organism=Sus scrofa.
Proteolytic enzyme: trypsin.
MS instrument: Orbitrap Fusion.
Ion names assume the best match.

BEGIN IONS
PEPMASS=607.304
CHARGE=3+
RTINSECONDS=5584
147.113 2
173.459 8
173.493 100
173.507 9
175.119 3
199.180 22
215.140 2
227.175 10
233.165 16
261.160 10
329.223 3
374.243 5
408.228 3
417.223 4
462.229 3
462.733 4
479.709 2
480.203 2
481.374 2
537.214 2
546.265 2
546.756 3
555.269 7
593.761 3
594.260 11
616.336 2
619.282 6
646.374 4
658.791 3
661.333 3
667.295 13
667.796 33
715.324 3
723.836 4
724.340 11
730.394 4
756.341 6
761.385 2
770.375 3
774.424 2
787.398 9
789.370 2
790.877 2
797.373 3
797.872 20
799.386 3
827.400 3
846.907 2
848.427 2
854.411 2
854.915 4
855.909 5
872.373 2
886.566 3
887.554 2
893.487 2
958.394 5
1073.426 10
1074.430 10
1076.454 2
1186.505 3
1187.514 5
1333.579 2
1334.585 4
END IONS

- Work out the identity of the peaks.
  y1 +R 175.12, y3 +NQ 417.22, y5 +SD 619.28, y6 +H 756.34, y8 +SD 958.39, y8^2 479.71, y9 +D 1073.43, y9^2 537.21, y10 +I 1186.51, y10^2 593.76, y11 +F 1333.58, y11^2 667.30, y12^2 +I 723.84, y13^2 +F 797.37, b2 +IL 227.18, b3 +F 374.24, y11-NH3^2 658.79, y12-NH3^2 715.32, a2 199.18, FIF internal 408.23, y9 isotope 1074.43

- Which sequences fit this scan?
  ILFIFIDSDHSDNQR (prob. 99%)

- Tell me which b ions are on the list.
  b2 and b3.